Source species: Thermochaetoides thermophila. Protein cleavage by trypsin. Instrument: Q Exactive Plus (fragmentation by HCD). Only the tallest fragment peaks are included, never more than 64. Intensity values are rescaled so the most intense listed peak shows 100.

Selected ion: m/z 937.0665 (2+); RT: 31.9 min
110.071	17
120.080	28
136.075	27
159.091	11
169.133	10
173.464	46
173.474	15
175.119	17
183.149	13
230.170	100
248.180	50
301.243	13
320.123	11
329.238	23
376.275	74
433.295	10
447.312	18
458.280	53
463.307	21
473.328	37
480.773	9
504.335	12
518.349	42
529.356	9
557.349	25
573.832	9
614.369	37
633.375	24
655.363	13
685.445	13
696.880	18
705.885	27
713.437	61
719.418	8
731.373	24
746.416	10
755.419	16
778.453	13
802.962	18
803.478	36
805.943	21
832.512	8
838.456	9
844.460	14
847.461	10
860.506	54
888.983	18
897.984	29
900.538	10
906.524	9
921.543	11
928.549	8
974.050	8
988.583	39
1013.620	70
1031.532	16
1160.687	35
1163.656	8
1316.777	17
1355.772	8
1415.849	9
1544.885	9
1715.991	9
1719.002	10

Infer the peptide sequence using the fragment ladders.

The precursor has m/z 937.0665 and charge 2+, which gives a neutral mass of 1872.118 Da.

The y series is read from the C-terminus and starts from water plus a proton (19.018):
y1 376.275: +357.257 = K(+229.16)
y2 447.312: +71.037 = A
y3 518.349: +71.037 = A
y4 633.375: +115.026 = D
y6 803.478: +170.103 = a gap (could be A + V, or G + L/I, in either order)
y8 1013.620: +210.142 = a gap (could be L/I + P, in either order)
y9 1160.687: +147.067 = F
y(n) 1316.777: +156.090 = a gap (could be R, or G + V, in either order)
y(n) 1415.849: +99.072 = V
y(n) 1544.885: +129.036 = E
Remainder from the last y ion to MH+: 328.24 = V with the terminal +229.16

Stepping through the b ions from the N-terminus, beginning from a proton (1.007):
b1 329.238: +328.231 = V with the terminal +229.16
b2 458.280: +129.042 = E
b3 557.349: +99.069 = V
b4 614.369: +57.020 = G
b5 713.437: +99.068 = V
b6 860.506: +147.069 = F
b(n) 1355.772: +495.266 = an unresolved gap
MH+ less water exceeds the last b ion by 499.34, corresponding to an unresolved gap

From these steps alone: (+229.16)-VEVGVF[210.142][170.103]DAAK(+229.16).

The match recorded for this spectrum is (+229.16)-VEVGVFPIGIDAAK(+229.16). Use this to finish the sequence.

PI weighs 210.137, for the gap of 210.142.
GI weighs 170.106, for the gap of 170.103.
Calculated mass 1872.113 Da; observed 1872.118 Da.

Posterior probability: 0.90
Peak annotations: y1 376.275, y2 447.312, y3 518.349, y4 633.375, y6 803.478, y8 1013.620, y9 1160.687, y11 1316.777, y12 1415.849, y13 1544.885, b1 329.238, b2 458.280, b3 557.349, b4 614.369, b5 713.437, b6 860.506, b11 1355.772, a1 301.243, a3 529.356, a5 685.445, a6 832.512, precursor-NH3^2+ 928.549, immonium F 120.080, cleaved tag 230.170